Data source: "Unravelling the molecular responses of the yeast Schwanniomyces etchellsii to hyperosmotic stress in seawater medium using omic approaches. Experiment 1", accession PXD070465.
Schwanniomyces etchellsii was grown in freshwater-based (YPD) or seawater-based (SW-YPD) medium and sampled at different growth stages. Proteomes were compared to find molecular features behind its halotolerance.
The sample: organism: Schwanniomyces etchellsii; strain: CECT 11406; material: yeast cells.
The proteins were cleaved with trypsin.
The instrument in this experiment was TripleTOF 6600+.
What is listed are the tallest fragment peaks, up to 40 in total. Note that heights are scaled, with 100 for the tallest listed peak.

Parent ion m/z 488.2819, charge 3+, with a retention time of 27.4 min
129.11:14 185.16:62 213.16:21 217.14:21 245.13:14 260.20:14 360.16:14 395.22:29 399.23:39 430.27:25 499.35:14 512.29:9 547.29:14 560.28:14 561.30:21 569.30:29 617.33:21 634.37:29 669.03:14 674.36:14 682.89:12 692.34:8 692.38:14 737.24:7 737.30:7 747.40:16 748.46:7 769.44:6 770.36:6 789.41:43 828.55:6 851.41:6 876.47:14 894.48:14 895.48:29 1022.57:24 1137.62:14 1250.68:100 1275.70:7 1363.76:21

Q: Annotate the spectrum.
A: 185.16 -> a2, 213.16 -> b2, 260.20 -> y2, 569.30 -> y10^2+, 617.33 -> y11-17^2+, 747.40 -> y7, 876.47 -> y8-18, 894.48 -> y8, 1022.57 -> y9, 1250.68 -> y11, 1363.76 -> y12

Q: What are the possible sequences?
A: VLLDKFGPFGEIK
Reliability: almost certain, 99%

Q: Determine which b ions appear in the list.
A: b2.